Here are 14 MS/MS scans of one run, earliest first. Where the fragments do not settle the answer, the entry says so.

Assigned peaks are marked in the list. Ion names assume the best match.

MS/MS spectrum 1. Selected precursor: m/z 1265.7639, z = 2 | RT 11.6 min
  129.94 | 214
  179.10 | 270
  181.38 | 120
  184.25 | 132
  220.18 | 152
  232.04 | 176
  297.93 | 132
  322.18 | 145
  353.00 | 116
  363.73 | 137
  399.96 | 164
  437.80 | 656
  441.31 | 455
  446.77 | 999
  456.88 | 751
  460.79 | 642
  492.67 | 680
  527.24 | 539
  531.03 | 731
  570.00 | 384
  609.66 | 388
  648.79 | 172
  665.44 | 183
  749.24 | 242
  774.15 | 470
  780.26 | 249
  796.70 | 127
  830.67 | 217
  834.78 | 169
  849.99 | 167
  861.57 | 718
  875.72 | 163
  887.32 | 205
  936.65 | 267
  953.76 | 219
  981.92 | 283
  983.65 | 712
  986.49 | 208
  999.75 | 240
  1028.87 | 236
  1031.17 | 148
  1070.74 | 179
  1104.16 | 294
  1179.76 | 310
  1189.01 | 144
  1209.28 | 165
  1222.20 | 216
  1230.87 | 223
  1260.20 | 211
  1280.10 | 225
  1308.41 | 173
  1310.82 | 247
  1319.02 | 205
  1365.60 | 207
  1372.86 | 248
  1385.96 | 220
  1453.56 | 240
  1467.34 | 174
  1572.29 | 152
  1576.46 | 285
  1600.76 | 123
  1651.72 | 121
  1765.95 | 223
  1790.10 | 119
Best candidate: no confident match
Precursor neutral mass: 2529.513 Da

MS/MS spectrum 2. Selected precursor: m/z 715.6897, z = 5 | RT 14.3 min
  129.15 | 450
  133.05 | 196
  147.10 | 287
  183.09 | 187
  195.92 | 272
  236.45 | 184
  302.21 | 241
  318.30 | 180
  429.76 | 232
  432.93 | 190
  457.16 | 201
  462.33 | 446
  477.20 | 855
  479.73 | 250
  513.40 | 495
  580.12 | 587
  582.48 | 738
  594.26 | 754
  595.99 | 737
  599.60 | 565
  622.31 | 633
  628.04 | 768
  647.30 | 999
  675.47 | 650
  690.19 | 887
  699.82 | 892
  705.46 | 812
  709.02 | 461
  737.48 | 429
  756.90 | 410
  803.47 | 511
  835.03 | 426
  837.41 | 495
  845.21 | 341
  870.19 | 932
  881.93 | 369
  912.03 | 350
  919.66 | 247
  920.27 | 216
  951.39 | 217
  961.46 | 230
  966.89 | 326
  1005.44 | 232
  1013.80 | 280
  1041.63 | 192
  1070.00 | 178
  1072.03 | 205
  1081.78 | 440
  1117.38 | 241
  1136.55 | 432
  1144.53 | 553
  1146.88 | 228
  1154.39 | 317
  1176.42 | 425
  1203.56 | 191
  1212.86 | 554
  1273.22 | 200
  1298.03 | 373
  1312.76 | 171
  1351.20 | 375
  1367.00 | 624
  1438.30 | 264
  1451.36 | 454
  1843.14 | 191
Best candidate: not identified
Precursor neutral mass: 3573.412 Da

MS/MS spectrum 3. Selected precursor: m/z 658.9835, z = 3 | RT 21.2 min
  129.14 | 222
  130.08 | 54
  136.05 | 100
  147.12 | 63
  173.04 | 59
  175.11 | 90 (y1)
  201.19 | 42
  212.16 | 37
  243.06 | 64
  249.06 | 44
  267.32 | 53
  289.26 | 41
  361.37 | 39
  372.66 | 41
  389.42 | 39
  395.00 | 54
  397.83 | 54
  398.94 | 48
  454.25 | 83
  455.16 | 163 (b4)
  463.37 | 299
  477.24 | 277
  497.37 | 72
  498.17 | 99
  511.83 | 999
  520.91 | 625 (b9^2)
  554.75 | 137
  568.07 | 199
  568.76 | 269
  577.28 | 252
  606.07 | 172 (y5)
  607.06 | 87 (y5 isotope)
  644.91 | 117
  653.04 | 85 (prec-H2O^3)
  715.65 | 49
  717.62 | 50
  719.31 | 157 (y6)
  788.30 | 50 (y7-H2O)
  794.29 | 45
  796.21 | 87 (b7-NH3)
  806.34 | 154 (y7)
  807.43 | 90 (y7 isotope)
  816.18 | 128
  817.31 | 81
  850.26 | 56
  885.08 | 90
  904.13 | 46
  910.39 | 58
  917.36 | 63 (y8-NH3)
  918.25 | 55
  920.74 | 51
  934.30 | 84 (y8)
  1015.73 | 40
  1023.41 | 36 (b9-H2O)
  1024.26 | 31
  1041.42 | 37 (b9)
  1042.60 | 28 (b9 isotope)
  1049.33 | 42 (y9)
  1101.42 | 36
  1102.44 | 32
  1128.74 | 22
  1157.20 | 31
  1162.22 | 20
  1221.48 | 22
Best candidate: QTKPNEDLDQSINSTER (prob. 0.98)
Formula: C79H131N25O34
Precursor error: -0.2 ppm
Share of listed intensity explained: 30%
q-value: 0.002
Precursor neutral mass: 1973.929 Da

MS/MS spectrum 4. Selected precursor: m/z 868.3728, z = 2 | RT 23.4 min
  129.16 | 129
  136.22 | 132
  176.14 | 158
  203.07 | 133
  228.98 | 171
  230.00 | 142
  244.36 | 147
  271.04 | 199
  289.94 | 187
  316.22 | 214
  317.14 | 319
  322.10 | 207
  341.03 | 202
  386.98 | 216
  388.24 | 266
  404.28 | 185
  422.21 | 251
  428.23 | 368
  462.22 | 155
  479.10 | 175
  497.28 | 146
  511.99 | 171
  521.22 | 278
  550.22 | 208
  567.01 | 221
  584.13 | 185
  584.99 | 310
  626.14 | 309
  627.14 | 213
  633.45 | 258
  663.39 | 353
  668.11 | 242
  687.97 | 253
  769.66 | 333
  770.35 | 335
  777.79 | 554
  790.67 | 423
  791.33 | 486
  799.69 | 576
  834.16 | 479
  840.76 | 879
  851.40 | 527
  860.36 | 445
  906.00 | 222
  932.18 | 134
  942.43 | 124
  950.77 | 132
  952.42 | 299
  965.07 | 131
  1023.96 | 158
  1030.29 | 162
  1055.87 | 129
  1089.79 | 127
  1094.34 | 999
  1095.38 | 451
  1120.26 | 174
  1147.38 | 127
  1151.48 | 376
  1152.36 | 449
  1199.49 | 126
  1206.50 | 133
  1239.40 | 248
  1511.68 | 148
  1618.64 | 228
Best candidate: no confident match
Precursor neutral mass: 1734.731 Da

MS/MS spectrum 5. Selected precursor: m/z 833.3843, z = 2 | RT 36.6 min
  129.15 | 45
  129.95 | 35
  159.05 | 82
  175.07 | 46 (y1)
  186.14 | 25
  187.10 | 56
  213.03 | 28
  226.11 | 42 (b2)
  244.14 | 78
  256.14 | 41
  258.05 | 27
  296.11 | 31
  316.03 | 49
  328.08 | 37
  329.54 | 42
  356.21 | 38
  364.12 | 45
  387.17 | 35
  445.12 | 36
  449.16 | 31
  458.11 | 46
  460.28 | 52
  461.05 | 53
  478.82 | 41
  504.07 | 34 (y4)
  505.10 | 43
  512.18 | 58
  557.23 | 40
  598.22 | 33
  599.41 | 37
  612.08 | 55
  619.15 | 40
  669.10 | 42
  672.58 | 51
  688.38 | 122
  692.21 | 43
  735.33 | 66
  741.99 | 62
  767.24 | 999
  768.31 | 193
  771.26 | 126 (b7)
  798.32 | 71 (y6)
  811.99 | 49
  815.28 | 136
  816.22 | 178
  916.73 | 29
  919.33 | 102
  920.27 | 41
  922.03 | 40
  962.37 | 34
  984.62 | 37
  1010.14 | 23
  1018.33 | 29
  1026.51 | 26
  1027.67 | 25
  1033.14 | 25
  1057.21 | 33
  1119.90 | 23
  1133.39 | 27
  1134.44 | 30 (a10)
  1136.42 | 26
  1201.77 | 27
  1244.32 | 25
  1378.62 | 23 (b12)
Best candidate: QPDDCLVPMYESLR (prob. 0.45); or anything else (prob. 0.55)
Precursor neutral mass: 1664.754 Da

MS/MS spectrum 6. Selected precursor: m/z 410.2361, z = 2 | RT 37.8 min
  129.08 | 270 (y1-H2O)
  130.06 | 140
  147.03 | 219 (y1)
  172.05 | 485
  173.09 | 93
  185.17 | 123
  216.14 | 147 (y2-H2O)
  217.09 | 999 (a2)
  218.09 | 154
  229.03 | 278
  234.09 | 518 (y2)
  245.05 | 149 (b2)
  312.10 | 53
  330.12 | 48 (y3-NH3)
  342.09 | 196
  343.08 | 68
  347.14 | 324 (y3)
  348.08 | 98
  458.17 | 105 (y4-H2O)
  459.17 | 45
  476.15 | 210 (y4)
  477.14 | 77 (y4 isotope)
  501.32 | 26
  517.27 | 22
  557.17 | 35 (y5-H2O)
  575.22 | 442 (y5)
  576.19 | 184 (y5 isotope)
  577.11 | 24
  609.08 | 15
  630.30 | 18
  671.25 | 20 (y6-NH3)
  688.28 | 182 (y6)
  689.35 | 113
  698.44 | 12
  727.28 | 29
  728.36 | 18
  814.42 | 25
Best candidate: MLVELSK (prob. 0.75); or LMVELSK (prob. 0.20)
Another sequence also explains some of the peaks.
Precursor neutral mass: 818.458 Da

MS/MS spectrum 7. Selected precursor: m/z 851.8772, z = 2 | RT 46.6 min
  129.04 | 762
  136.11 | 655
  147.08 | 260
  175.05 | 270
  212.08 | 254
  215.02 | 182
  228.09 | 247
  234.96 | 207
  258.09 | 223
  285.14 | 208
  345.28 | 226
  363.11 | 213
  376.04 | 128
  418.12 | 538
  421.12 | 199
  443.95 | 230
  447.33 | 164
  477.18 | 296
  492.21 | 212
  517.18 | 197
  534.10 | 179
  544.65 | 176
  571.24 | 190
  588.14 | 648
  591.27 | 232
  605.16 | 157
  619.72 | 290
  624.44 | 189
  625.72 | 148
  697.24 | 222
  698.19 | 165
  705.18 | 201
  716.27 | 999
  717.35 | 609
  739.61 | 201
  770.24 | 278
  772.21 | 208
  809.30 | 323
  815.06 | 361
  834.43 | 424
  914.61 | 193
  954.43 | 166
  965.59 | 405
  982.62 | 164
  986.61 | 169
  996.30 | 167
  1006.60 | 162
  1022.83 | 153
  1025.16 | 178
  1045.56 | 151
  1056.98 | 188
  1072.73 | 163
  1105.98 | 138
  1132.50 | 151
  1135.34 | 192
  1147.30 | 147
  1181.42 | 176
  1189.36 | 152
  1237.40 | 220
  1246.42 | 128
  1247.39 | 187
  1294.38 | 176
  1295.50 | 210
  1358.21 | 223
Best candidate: unknown
Precursor neutral mass: 1701.740 Da

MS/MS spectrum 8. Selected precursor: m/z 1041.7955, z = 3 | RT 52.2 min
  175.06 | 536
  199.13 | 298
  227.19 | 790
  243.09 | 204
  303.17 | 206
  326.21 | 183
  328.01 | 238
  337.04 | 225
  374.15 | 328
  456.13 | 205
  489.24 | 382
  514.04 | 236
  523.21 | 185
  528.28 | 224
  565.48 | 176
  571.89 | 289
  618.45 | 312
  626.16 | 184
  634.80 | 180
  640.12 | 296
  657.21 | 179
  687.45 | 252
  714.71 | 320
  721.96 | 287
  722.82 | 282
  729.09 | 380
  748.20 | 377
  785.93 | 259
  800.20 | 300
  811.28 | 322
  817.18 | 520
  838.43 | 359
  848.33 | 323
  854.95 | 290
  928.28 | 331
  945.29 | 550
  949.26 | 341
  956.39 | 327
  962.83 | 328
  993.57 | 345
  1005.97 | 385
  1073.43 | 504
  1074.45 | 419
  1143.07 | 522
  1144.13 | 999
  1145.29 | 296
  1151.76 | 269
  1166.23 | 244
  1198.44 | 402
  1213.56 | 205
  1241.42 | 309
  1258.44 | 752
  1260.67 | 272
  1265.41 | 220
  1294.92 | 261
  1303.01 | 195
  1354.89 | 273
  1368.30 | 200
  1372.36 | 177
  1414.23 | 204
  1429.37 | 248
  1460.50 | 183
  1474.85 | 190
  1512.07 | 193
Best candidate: no confident match
Precursor neutral mass: 3122.365 Da

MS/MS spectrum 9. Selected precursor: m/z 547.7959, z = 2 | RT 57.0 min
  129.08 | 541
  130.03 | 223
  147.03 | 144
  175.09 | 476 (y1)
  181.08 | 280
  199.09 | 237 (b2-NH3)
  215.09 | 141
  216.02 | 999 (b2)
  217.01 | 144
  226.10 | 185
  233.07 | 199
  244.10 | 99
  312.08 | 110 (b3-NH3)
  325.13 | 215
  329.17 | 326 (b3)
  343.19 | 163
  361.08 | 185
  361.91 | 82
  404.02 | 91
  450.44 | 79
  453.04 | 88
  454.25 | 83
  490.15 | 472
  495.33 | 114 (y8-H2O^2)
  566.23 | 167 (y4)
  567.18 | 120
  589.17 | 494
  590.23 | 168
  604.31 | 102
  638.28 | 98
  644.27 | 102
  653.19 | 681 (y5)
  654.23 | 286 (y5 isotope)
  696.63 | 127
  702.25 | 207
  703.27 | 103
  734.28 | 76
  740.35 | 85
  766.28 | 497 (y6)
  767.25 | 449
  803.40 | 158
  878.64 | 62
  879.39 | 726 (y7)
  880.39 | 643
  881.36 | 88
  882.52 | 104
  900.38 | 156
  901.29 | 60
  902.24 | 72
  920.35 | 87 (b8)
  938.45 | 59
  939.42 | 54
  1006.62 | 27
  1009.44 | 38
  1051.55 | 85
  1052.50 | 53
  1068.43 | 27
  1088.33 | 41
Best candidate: SQLLSYIDR (prob. 0.85); or anything else (prob. 0.15)
Formula: C48H79N13O16
Precursor error: +0.4 ppm
Share of listed intensity explained: 39%
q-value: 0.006
Precursor neutral mass: 1093.577 Da

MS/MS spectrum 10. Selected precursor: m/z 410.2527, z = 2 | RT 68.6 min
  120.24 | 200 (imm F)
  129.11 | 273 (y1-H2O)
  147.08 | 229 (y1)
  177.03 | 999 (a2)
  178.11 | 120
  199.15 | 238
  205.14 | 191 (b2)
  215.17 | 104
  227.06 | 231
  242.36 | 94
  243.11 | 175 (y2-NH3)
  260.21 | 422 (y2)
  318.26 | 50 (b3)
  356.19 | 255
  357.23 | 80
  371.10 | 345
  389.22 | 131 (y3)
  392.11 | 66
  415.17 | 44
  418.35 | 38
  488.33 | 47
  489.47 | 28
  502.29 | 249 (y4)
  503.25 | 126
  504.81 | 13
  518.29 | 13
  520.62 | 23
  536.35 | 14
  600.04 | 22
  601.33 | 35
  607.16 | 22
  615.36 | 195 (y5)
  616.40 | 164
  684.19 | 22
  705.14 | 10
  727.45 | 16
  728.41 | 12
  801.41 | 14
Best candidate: GFLIELK (prob. 0.85); or anything else (prob. 0.15)
Formula: C40H66N8O10
Precursor error: +0.8 ppm
Share of listed intensity explained: 59%
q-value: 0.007
Precursor neutral mass: 818.491 Da

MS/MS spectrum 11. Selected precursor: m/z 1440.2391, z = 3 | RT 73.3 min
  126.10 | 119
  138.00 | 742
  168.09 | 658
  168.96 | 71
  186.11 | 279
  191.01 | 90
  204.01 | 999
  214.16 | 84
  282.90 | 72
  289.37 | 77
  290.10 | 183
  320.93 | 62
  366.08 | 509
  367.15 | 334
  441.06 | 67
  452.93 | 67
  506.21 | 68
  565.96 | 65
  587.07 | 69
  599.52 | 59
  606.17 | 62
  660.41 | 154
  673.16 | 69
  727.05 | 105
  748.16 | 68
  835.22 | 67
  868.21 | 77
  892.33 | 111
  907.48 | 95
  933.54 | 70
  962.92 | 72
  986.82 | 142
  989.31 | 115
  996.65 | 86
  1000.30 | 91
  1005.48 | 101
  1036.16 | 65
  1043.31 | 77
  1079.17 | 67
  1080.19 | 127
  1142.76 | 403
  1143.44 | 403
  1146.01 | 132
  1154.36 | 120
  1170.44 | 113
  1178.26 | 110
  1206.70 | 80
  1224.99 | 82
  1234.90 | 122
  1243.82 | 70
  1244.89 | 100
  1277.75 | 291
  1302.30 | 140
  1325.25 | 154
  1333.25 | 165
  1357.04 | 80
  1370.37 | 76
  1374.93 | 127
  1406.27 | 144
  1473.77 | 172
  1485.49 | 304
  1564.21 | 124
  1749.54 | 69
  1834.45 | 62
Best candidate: none found
Precursor neutral mass: 4317.695 Da

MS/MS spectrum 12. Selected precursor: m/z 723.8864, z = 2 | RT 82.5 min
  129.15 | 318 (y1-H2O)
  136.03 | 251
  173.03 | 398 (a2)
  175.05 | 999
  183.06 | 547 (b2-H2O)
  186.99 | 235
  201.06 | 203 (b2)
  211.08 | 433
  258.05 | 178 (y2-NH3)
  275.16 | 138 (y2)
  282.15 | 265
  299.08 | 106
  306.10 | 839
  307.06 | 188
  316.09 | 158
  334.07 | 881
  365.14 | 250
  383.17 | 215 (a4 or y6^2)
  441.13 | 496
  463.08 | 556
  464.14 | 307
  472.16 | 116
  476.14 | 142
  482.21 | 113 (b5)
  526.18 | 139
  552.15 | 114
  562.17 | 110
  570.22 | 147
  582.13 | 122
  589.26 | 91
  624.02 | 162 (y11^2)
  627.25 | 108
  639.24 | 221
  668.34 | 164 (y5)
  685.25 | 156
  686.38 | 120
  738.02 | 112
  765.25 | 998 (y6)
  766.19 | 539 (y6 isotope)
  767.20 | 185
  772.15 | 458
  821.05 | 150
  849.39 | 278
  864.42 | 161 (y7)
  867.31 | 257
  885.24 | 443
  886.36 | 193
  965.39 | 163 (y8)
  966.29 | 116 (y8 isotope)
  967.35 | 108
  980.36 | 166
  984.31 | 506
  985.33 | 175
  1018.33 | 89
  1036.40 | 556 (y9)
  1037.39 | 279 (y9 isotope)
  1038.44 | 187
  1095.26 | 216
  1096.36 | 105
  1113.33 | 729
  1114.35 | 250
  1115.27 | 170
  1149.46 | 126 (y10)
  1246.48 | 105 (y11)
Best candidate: TVPLATVPFMDQK (prob. 0.99)
Formula: C66H107N15O19S
Precursor error: -0.4 ppm
Share of listed intensity explained: 31%
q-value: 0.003
Precursor neutral mass: 1445.758 Da

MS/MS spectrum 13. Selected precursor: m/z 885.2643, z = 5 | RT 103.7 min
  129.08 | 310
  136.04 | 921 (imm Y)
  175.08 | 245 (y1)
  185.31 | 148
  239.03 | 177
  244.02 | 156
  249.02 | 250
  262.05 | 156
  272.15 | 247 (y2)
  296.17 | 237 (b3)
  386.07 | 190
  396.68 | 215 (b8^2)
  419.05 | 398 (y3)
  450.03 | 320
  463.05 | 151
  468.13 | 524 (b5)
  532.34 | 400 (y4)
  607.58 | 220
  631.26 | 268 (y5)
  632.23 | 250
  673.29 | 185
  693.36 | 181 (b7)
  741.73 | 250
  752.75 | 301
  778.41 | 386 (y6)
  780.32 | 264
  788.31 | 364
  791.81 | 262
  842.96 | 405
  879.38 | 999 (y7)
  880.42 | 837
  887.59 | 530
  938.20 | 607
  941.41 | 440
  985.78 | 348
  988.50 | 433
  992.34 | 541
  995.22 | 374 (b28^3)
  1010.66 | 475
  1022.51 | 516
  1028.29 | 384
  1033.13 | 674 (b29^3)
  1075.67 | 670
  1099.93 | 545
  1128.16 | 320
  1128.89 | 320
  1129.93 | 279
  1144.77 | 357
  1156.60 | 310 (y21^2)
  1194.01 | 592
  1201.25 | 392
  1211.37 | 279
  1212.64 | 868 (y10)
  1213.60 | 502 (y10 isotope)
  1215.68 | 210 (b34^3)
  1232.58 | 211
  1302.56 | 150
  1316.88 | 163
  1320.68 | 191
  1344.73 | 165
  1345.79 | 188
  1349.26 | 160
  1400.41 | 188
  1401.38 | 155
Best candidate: ASHTAPQVLFSHREPPLELKDTDAAVGDNIGYITFVLFPR (prob. 0.90)
Formula: C202H309N53O59
Precursor error: +1.0 ppm
Share of listed intensity explained: 35%
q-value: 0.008
Precursor neutral mass: 4421.285 Da

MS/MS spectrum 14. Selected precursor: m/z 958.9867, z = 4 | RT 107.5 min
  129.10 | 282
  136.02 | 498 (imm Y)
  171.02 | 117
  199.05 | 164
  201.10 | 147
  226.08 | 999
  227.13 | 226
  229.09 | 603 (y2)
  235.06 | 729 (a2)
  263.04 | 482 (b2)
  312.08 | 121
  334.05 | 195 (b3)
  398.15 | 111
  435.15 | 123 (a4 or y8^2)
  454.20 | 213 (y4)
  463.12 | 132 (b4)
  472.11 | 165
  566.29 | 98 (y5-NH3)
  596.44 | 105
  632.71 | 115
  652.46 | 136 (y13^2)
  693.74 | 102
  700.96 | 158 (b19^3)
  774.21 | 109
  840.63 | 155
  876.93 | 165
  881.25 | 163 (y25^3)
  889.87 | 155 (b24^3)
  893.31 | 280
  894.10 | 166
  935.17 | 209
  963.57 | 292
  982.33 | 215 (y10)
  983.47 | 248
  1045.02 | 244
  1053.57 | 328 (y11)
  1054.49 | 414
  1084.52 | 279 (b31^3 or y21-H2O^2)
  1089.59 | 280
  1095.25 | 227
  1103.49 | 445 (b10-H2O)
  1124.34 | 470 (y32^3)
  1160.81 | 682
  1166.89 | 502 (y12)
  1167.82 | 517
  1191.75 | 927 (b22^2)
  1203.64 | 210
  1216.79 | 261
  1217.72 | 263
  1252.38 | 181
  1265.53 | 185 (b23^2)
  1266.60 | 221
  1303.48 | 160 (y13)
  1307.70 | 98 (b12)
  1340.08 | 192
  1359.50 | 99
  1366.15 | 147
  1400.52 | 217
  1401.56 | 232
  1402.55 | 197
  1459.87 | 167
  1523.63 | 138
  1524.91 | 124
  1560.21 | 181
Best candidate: VYAEADTQENADRLAHEVSLAVFHIAGGVGEEPKPL (prob. 0.90)
Formula: C169H262N46O56
Precursor error: +2.8 ppm
Share of listed intensity explained: 43%
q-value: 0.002
Precursor neutral mass: 3831.918 Da

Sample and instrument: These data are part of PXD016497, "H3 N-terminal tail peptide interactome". Biological source: Xenopus laevis. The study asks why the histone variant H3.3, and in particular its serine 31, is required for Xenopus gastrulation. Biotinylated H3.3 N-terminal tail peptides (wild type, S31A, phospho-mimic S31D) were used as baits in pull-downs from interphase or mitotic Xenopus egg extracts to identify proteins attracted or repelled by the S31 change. The sample: material: egg extract; extract: biotinylated H3.3 N-terminal tail peptide pull-down, streptavidin beads. Cleaved with trypsin. Instrument and fragmentation method: Orbitrap Fusion, HCD. Fragments were measured at unit resolution, so match them within 0.5 m/z.